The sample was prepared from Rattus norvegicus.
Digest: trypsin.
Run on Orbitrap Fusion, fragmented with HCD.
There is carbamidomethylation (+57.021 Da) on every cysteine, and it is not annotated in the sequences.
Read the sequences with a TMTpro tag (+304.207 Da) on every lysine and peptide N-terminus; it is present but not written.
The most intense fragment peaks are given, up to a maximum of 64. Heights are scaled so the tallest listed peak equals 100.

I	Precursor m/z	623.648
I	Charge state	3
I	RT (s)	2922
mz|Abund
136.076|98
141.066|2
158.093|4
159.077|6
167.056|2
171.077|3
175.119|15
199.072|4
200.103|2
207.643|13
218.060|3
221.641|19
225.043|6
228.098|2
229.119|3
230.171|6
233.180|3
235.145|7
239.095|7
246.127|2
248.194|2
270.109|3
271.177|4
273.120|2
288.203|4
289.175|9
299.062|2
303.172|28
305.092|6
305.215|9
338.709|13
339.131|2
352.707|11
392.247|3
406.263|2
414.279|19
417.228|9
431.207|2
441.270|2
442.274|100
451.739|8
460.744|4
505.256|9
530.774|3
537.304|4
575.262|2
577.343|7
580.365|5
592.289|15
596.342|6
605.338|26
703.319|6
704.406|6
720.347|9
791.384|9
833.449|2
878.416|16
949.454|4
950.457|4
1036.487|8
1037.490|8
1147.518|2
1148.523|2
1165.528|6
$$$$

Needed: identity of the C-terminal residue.
That is arginine (R).

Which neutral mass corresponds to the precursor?
1867.922 Da, from (m/z − 1.00728) × 3.

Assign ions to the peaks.
y1 +R	175.119
y2 +L	288.203
y4 +GC	505.256
y5 +S	592.289
y6 +Q	720.347
y7 +A	791.384
y8 +S	878.416
y9 +A	949.454
y10 +S	1036.487
y11 +E	1165.528
b1 +H	442.274
b1++	221.641
b2 +Y	605.338
b2++	303.172
b3 +V	704.406
b3++	352.707
b4 +E	833.449
b4++	417.228
b5++ +S	460.744
y1-NH3	158.093
y2-NH3	271.177
y3-NH3	431.207
y5-NH3	575.262
y6-NH3	703.319
y11-H2O	1147.518
b5-H2O++	451.739
b7-H2O++	530.774
a1	414.279
a2	577.343
int SA-H2O	141.066
int SA	159.077
int AQ	200.103
int GC	218.060
int VE	229.119
int QSG	273.120
int SGC	305.092
imm. Y	136.076
tag ion	305.215
y9 iso1	950.457
y10 iso1	1037.490
y11-H2O iso1	1148.523

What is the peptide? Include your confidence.
#1 HYVESASAQSGCLR 0.99

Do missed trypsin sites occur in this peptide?
No, none.

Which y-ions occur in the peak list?
y1, y2, y4, y5, y6, y7, y8, y9, y10 and y11.

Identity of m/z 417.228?
m/z 417.228 corresponds to b4++, i.e. the first 4 residues (HYVE), charge 2+.